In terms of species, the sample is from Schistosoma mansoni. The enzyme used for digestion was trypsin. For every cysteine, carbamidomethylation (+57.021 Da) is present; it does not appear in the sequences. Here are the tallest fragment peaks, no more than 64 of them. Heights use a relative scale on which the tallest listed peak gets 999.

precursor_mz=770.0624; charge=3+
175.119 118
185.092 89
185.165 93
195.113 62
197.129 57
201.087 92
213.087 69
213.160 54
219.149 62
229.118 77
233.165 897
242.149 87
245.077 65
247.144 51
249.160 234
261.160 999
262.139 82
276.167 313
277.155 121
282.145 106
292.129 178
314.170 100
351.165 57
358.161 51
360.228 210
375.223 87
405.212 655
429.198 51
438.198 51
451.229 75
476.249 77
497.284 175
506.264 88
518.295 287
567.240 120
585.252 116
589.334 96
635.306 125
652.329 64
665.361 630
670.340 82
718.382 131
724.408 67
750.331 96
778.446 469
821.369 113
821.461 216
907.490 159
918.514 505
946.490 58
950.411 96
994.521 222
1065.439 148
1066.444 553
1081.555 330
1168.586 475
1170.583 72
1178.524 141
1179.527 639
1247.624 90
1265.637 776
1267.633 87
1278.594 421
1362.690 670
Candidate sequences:
* IYQLAELDPPSSSEIFLETR: firm
Elemental formula: C104H162N24O35 | Precursor error: +0.8 ppm | Intensity explained: 51% | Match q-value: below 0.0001 | Protein: Rab GTPase domain-containing protein (A0A3Q0KDD7) | Protein positions: 168-187 | Organism: Schistosoma mansoni | Order not fixed by the main ion series: I1-Y2, L7-D8, F16-E18
Interpreted peaks:
y1	175.119
y2	276.167
y5	665.361
y6	778.446
y7	907.490
y8	994.521
y9	1081.555
y10	1168.586
y11	1265.637
y12	1362.690
b2	277.155
b3	405.212
b4	518.295
b5	589.334
b6	718.382
b8	946.490
y11-H2O	1247.624
a2	249.160
internal PS	185.092
internal PP	195.113
internal AE	201.087
internal DP	213.087
internal LD	229.118
internal QL	242.149
internal PPS	282.145
internal YQ	292.129
internal LAE	314.170
internal ELD	358.161
internal AELD	429.198
internal YQLA	476.249
internal PPSSSE	585.252
Another precursor seems to contribute: LFVLDEADEMLDK/2 at m/z 769.38, with b2 261.160, y2 262.139, b3 360.228, y3 375.223, y4 506.264, y5 635.306, y6 750.331, y7 821.369, y8 950.411, y9 1065.439, y10 1178.524